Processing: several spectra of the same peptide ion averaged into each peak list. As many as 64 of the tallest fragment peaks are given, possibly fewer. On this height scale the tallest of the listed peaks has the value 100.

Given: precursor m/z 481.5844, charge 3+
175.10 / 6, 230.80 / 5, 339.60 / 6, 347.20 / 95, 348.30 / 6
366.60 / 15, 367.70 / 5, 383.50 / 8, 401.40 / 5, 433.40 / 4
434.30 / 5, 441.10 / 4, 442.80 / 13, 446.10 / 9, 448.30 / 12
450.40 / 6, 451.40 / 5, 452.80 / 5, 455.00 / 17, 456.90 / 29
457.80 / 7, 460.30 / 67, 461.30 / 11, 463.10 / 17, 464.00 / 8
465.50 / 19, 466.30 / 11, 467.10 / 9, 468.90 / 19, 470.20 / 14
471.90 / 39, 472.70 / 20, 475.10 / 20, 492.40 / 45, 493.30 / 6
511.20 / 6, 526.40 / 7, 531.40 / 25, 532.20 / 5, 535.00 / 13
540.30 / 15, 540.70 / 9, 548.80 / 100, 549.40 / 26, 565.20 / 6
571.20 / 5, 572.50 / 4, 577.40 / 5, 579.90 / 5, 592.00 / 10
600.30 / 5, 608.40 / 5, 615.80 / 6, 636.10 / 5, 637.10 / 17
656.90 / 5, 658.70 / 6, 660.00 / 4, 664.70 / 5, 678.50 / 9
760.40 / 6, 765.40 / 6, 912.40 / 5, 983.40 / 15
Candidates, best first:
* GILHSQEFALGDR, probability 0.99
Calculated mass: 1441.7314 Da; Intensity explained: 48%; Bonds covered: 7 of 12; Order not fixed by the main ion series: G1-I2, L3-E7
Peaks accounted for:
175.10,y1
347.20,y3
383.50,b7 2+
456.90,b8 2+
460.30,y4
461.30,y4 13C
492.40,b9 2+
531.40,y5
548.80,b10 2+
577.40,b11 2+
637.10,y11 2+
678.50,y6
765.40,b7
912.40,b8
983.40,b9

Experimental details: The biological material was derived from Schizosaccharomyces pombe. Spectra were acquired by CID fragmentation. Low-resolution MS/MS; allow 0.5 m/z on fragment masses.